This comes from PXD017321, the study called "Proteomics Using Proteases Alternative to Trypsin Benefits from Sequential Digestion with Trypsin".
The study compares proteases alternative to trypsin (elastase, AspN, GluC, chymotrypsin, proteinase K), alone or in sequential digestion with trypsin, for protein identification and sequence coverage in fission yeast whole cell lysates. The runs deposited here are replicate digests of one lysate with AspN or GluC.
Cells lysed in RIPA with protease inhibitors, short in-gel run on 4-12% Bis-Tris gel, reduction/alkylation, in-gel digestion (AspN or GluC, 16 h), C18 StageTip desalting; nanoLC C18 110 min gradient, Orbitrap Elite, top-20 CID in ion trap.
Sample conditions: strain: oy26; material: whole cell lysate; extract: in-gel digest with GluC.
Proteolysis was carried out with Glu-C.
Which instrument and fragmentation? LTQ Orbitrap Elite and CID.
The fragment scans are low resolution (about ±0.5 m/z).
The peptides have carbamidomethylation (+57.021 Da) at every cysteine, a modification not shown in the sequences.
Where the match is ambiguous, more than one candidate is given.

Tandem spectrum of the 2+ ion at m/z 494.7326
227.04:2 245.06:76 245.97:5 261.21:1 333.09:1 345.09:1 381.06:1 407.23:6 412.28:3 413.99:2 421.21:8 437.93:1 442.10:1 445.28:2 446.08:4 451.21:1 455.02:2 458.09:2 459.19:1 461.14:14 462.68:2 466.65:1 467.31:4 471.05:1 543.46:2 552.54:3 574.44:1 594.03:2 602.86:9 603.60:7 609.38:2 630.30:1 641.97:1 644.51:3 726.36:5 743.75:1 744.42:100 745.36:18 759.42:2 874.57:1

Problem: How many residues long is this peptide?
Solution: 10 residues.

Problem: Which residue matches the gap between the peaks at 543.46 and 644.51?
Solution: The step is 101.05; threonine (T) has residue mass 101.05 and matches it.

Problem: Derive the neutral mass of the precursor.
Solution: 987.451 Da [(m/z − 1.00728) × 2].

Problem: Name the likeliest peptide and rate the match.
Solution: GGDDTKGIPE (99%)

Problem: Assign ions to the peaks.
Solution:
* 245.06 = y2
* 543.46 = y5
* 644.51 = y6
* 446.08 = b5
* 744.42 = b8
* 421.21 = b9²⁺
* 726.36 = b8-H2O
* 745.36 = b8+i

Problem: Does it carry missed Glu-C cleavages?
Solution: No missed sites.